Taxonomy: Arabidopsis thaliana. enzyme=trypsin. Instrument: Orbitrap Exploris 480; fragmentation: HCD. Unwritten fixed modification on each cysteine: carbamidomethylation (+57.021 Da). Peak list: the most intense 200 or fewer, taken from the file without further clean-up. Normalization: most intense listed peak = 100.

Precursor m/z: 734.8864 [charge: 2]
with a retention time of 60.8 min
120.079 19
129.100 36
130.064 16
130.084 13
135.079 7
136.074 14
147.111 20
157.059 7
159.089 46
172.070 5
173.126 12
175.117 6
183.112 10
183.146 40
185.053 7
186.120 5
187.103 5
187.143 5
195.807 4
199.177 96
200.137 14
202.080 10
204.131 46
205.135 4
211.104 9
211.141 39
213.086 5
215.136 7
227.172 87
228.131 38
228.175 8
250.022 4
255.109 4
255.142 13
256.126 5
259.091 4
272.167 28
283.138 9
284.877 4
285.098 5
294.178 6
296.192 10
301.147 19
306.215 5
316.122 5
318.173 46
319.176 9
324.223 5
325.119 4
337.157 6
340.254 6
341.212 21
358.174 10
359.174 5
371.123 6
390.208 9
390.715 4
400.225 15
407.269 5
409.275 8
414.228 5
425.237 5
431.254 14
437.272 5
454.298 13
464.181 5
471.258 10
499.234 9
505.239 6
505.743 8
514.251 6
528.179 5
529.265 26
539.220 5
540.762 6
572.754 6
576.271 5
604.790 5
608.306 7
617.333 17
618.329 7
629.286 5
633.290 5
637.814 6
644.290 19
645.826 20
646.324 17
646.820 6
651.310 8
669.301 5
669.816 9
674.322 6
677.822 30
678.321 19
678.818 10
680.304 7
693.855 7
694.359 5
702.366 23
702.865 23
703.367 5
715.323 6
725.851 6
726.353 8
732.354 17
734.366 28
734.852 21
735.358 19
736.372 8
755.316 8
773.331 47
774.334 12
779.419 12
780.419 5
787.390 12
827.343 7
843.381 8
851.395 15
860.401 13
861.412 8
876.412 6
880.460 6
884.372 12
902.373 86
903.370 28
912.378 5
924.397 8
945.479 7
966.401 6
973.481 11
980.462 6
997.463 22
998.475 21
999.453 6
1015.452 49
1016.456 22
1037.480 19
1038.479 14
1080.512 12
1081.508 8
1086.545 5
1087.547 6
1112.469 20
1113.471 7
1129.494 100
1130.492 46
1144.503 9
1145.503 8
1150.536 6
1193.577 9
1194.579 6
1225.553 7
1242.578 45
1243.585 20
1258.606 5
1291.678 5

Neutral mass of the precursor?
A neutral mass of 1467.758 Da follows from (m/z − 1.00728) × 2.

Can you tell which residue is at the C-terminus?
Arginine, written R.

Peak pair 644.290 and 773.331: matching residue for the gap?
Gap of 129.041 observed, consistent with residue mass 129.043 for glutamate (E).

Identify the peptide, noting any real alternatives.
* LLINLEEDEQPR | 0.99

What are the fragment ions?
175.117 [y1], 199.177 [a2], 200.137 [int. IN-CO], 227.172 [b2], 228.131 [int. IN], 228.175 [b2 isotope], 255.142 [y2-NH3], 259.091 [int. EE], 272.167 [y2], 340.254 [b3], 341.212 [int. LIN], 400.225 [y3], 437.272 [b4-NH3], 454.298 [b4], 529.265 [y4], 644.290 [y5], 669.816 [y11-NH3(2+)], 755.316 [y6-H2O], 773.331 [y6], 774.334 [y6 isotope], 902.373 [y7], 903.370 [y7 isotope], 1015.452 [y8], 1016.456 [y8 isotope], 1112.469 [y9-NH3], 1113.471 [y9-NH3 isotope], 1129.494 [y9], 1130.492 [y9 isotope], 1225.553 [y10-NH3], 1242.578 [y10], 1243.585 [y10 isotope]